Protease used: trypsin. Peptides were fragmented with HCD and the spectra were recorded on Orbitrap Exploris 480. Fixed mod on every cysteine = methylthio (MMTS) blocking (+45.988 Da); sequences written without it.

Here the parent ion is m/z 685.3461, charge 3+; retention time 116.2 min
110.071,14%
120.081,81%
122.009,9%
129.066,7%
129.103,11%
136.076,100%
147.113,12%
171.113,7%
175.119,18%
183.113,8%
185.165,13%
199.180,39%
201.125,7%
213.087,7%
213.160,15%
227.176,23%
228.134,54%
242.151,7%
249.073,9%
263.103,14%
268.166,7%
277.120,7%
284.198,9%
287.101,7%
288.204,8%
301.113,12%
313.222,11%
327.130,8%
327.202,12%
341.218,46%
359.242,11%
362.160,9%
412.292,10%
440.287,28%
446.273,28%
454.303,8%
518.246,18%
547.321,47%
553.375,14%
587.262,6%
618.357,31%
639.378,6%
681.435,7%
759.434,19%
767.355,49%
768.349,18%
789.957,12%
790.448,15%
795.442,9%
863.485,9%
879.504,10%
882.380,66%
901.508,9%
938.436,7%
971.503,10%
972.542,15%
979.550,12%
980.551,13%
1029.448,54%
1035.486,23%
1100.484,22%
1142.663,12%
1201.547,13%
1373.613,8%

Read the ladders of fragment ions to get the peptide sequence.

A neutral mass of 2053.016 Da follows from the precursor at m/z 685.3461 with charge 3+.

y series (read from the C-terminus; start 19.018, water plus a proton):
y1 175.119: +156.101 = R
y2 288.204: +113.085 = L/I
y3 359.242: +71.038 = A
y4 446.273: +87.031 = S
y5 547.321: +101.048 = T
y6 618.357: +71.036 = A
y7 767.355: +148.998 = C(+45.99)
y8 882.380: +115.025 = D
y9 1029.448: +147.068 = F
y10 1100.484: +71.036 = A
y11 1201.547: +101.063 = T
End of the y ladder to MH+: 852.48 = an open gap

We read the b series from the N-terminus, starting from a proton (1.007):
b? 129.066: +128.059 = perhaps Q, or A + G (order unknown)
b? 228.134: +99.068 = V
b? 341.218: +113.084 = L/I
b? 440.287: +99.069 = V
b? 553.375: +113.088 = L/I
b? 681.435: +128.060 = perhaps Q, or A + G (order unknown)

b 681.435 plus y 1201.547 differs from the neutral mass plus two protons by 172.05 = perhaps D + G (order unknown)

Putting the steps together: [gap 128.059]VLVL[gap 128.060][gap 172.05]TAFDCATSALR. This is not a full sequence. Mass does not tell L from I, so L stands for either.

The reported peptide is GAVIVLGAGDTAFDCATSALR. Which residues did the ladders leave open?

Gap 128.059 -> GA (128.059)
Gap 128.060 -> GA (128.059)
Gap 172.05 -> GD (172.048)
Peptide mass: 2052.997 Da (calculated).

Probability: 0.99
Ions assigned: 120.081 (imm F), 882.380 (y8), 1029.448 (y9), 228.134 (b3), 767.355 (y7), 547.321 (y5), 341.218 (b4), 618.357 (y6), 440.287 (b5), 446.273 (y4), 1100.484 (y10), 175.119 (y1), 213.160 (internal-VI), 553.375 (b6), 263.103 (internal-FD), 185.165 (internal-VI-CO), 1201.547 (y11), 301.113 (internal-GAGD), 313.222 (a4), 359.242 (y3), 412.292 (a5), 284.198 (internal-AVI), 288.204 (y2), 129.066 (b2), 242.151 (internal-LGA), 681.435 (b8), 171.113 (internal-AV)